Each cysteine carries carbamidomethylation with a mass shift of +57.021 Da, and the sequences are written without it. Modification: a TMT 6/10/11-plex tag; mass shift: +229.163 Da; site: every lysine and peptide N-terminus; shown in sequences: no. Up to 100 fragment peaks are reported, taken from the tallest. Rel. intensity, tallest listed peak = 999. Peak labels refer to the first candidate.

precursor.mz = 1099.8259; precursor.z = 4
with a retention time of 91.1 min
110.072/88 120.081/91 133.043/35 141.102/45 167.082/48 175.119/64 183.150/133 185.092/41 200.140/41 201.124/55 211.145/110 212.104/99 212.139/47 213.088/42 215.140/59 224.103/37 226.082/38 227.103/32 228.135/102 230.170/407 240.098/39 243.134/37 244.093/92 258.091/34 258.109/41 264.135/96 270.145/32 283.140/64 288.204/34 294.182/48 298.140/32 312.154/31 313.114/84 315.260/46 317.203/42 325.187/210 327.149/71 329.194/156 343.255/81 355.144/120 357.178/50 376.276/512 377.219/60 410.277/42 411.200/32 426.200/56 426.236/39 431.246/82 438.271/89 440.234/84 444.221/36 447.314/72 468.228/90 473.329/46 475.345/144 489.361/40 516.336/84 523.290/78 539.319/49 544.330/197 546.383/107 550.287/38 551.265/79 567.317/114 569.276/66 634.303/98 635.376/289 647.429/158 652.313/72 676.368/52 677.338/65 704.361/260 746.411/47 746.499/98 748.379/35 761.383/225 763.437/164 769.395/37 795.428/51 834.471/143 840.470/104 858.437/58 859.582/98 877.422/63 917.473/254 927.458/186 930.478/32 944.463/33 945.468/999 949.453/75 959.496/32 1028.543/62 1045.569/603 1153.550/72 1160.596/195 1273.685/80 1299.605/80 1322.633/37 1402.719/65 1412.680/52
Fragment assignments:
376.276  y1 +K
475.345  y2 +V
635.376  y3 +C
763.437  y4 +Q
834.471  y5 +A
1045.569  y7 +PN
523.290  y7 2+
1160.596  y8 +D
1273.685  y9 +I
1402.719  y10 +E
317.203  b1 +S
431.246  b3 +GG
544.330  b4 +I
704.361  b5 +C
761.383  b6 +G
858.437  b7 +P
945.468  b8 +S
1299.605  b11 +PPC
1412.680  b12 +I
746.411  y4-NH3
1028.543  y7-NH3
927.458  b8-H2O
516.336  a4
676.368  a5
917.473  a8
167.082  internal PS-H2O
183.150  internal PL-CO
185.092  internal PS
200.140  internal LN-CO
201.124  internal TV
211.145  internal PL
212.104  internal PN
213.088  internal DP
215.140  internal IT
226.082  internal NE-H2O
228.135  internal LN
243.134  internal LE
244.093  internal NE
258.091  internal PC
283.140  internal PNA
325.187  internal PLN
355.144  internal PPC
357.178  internal NLE
411.200  internal PNAQ
426.236  internal TPLN
438.271  internal PLNL
468.228  internal PPCI
567.317  internal PLNLE
569.276  internal PPCIT
652.313  internal PSPPCI
133.043  imm. C(cam)
230.170  intact tag
Peptide call: SGGICGPSPPCITTVSVNESLLTPLNLEIDPNAQCVK
Probability correct: 0.99
Modifications: only the fixed ones; Bond coverage: 18 of 36; Observed mass: 4395.274 Da; Stretches of unproven order: P9-C11, T13-L27, P31-N32

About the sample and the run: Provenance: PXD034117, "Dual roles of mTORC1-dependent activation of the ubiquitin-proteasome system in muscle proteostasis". Sample source (organism): Mus musculus. Digestion was done with trypsin. Acquisition was done on Q Exactive HF.